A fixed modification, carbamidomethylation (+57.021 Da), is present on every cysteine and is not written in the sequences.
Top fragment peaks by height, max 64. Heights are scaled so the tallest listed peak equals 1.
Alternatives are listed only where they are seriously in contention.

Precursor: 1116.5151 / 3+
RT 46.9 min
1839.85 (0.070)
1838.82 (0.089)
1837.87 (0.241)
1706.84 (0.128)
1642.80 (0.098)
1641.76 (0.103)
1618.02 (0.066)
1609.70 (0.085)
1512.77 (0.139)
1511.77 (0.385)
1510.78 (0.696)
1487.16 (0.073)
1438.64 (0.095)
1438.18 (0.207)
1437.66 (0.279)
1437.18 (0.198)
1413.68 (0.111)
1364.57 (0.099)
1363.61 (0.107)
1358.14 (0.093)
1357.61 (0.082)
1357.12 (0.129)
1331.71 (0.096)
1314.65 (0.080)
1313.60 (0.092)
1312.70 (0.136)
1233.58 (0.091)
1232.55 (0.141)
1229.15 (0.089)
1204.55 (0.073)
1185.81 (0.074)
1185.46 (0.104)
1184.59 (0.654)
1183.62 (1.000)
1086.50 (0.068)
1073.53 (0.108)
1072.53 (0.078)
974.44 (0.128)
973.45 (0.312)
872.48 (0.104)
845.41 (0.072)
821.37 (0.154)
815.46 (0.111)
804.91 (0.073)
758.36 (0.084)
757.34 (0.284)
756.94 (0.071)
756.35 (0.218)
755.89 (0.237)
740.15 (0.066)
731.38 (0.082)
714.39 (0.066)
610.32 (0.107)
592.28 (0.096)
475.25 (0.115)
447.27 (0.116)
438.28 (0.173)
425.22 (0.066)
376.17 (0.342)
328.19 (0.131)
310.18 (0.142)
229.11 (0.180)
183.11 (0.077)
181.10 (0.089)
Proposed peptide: IDFVCSGITSNHEFVMPTEPITDFGDSGFK (99%)
Modifications: only the fixed ones; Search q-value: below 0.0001; Order not fixed by the main ion series: S6-H12, E13-V15, G25-D26, S27-K30
Ions assigned:
y4	438.28
y6	610.32
y7	757.34
y8	872.48
y9	973.45
y10	1086.50
y11	1183.62
y12	1312.70
y13	1413.68
y14	1510.78
y14++	755.89
y15	1641.76
y15++	821.37
y25++	1357.12
y26++	1437.18
y27++	1487.16
y29++	1618.02
b2	229.11
b3	376.17
b4	475.25
b12	1331.71
b15	1706.84
b16	1837.87
y6-H2O or y11++	592.28
y7 13C	758.36
y9 13C	974.44
y11 13C	1184.59
y14 13C	1511.77
y15 13C	1642.80
b16 13C	1838.82

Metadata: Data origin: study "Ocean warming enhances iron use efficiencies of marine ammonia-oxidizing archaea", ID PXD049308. The origin of the sample is Nitrosopumilus maritimus SCM1. Mid-exponential cells; proteins extracted by modified bead-beating method, trypsin digested; LC-MS/MS on Dionex nanoLC coupled to Thermo Orbitrap Fusion. Recorded for this sample: strain: SCM1; material: whole cells; medium: trace metal clean medium with 1 mM ammonia. The enzyme used for digestion was trypsin. MS instrument: Orbitrap Fusion. MS2 resolution: low (0.5 m/z tolerance).